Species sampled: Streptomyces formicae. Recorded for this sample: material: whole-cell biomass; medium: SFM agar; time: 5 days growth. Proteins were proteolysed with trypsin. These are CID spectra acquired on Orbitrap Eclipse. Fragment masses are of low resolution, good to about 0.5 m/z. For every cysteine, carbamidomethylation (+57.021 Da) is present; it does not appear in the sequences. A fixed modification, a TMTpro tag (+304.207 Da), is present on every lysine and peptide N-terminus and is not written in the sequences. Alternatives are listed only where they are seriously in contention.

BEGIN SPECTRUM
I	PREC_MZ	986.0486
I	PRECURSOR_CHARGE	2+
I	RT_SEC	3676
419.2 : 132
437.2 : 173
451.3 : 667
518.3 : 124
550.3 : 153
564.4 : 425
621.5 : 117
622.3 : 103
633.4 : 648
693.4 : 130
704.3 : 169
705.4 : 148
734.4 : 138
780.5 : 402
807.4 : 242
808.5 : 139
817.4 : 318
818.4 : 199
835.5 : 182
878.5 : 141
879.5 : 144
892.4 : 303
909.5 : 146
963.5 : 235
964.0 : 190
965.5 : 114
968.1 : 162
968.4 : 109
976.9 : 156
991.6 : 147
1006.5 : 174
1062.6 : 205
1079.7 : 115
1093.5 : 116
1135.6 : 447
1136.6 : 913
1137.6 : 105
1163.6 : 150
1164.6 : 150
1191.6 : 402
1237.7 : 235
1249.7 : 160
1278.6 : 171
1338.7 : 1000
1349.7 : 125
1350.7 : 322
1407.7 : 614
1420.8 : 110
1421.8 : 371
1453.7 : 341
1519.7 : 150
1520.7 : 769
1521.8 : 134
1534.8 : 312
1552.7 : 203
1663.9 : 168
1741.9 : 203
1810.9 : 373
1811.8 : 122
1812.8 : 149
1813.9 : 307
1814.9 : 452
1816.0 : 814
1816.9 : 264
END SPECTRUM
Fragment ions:
y1 +K: 451.3
y2 +L: 564.4
y3 +E: 693.4
y4 +S: 780.5
y5 +E: 909.5
y7 +VA: 1079.7
y8 +G: 1136.6
y9 +T: 1237.7
y10 +T: 1338.7
y11 +D: 1453.7
y12 +V: 1552.7
b1 +N: 419.2
b2 +V: 518.3
b3 +D: 633.4
b4 +T: 734.4
b5 +T: 835.5
b6 +G: 892.4
b7 +V: 991.6
b8 +A: 1062.6
b9 +E: 1191.6
b10 +S: 1278.6
b11 +E: 1407.7
b12 +L: 1520.7
b5-H2O: 817.4
a5: 807.4
a9: 1163.6
y6-NH3 or a7: 963.5
prec-H2O(2+): 976.9
y8 iso1: 1137.6
b12 iso1: 1521.8
Ranking:
  NVDTTGVAESELK (prob. 0.99)
Explained intensity: 57%
Measured neutral mass: 1970.083 Da
Residues the ladder does not order: none